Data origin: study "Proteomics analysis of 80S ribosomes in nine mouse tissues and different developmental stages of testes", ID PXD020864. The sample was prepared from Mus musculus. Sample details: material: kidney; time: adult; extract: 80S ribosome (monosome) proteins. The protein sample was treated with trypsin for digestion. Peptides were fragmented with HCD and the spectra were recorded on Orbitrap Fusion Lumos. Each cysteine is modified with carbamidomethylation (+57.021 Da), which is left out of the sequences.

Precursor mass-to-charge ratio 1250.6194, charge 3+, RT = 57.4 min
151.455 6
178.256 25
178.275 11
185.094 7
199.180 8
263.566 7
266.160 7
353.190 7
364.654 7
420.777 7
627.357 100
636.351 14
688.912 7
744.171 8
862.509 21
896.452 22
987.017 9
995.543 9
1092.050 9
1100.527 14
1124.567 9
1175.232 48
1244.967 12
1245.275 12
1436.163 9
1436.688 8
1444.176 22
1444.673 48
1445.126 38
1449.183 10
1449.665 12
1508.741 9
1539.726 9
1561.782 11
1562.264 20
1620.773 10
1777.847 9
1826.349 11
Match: ILPSVSHKPFESIDQ[+0.9840]GHVTHNWDEVGPDPNQLR
Match probability: 80%
Runners-up: ILPSVSHKPFESIDQGHVTHNWDEVGPDPNQLR picked at isotope +1 (5%)
Protein match: Homogentisate 1,2-dioxygenase (Hgd, O09173)
Species: Mus musculus
Peak labels (best match): 627.357: y5, 896.452: y8, 995.543: y9, 1124.567: y10, 1539.726: y13, 1777.847: y15, 1100.527: y19++, 1444.673: y25++, 1508.741: y26++, 1620.773: y28++, 1175.232: y31+++, 862.509: b8, 987.017: b18++, 1562.264: b28++, 1436.163: y25-NH3++, 199.180: a2, 1244.967: precursor-NH3+++, 185.094: internal PS, 636.351: internal PSVSHK